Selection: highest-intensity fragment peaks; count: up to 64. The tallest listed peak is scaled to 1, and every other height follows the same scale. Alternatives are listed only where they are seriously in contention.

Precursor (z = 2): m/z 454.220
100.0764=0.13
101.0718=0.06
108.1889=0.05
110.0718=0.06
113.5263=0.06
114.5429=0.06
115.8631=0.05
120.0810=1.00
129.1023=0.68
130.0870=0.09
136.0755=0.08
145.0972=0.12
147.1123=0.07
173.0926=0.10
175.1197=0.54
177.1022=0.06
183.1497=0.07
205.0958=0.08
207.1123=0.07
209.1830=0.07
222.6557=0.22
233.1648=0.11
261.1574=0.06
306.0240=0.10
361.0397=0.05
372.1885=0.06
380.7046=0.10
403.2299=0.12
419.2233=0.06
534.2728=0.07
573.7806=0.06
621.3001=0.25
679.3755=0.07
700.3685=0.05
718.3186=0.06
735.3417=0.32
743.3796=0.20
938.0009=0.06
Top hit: ATNSMIDR
Confidence in the match: almost certain, 99%
Elemental formula: C35H62N12O14S
Calculated mass: 906.4229 Da
Bond coverage: 5 of 7
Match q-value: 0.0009
From protein: Neural cell adhesion molecule L1 (L1CAM, P32004)
Residues: 231-238
Protein's organism: Homo sapiens
Measured neutral mass: 906.425 Da
Peaks accounted for: a2 (145.0972), b2 (173.0926), y1 (175.1197), y3 (403.2299), y4 (534.2728), y5 (621.3001), y6-NH3 (718.3186), y6 (735.3417)

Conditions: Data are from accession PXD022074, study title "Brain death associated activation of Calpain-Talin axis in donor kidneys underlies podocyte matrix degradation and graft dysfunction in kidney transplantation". Sample organism: Homo sapiens. The peptides come from proteins digested with trypsin. Mass spectrometer used: Q Exactive HF.